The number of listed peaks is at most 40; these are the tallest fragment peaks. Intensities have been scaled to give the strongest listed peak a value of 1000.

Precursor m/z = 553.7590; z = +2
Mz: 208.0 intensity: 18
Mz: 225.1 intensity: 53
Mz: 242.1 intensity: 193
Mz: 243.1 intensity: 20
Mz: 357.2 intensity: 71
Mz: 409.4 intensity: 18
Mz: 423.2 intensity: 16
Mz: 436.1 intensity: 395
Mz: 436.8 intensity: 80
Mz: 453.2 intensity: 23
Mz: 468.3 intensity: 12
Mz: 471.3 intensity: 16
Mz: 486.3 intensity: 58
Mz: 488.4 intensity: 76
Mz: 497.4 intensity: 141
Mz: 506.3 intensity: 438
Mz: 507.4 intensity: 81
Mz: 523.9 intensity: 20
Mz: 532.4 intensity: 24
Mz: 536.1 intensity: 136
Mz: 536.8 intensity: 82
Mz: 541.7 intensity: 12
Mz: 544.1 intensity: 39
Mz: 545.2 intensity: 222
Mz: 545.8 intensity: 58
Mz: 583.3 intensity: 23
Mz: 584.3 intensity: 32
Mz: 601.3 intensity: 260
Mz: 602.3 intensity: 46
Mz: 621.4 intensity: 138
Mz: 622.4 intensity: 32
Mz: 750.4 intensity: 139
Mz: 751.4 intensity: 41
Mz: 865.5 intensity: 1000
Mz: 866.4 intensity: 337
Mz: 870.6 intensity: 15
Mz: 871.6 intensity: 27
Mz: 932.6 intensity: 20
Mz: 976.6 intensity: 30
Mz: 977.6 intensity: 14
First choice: LQDEDPSFR, probability 99%
Backbone bonds with an ion: 7 of 8; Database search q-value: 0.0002; Measured neutral mass: 1105.503 Da; Order not shown by the fragments: S7-F8
Peak labels: 409.4 = y3 +SFR; 506.3 = y4 +P; 621.4 = y5 +D; 750.4 = y6 +E; 865.5 = y7 +D; 497.4 = y8(2+) +Q; 242.1 = b2 +LQ; 357.2 = b3 +D; 486.3 = b4 +E; 601.3 = b5 +D; 932.6 = b8 +PSF; 225.1 = b2-NH3; 468.3 = b4-H2O; 583.3 = b5-H2O; 584.3 = b5-NH3; 507.4 = y4 13C; 602.3 = b5 13C; 622.4 = y5 13C; 751.4 = y6 13C; 866.4 = y7 13C

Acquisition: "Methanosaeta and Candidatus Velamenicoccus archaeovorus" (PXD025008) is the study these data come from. Sample details: run type: fraction series; organism: Methanosaeta and Candidatus Velamenicoccus archaeovorus (enrichment culture); material: cells; medium: methanogenic medium with limonene as carbon source; extract: 10 000 S pellet (10kS cells); fraction: gel slice 04. The protein sample was treated with trypsin for digestion. Instrument: LTQ Orbitrap Velos, CID. Fragment m/z values are accurate only to about 0.5.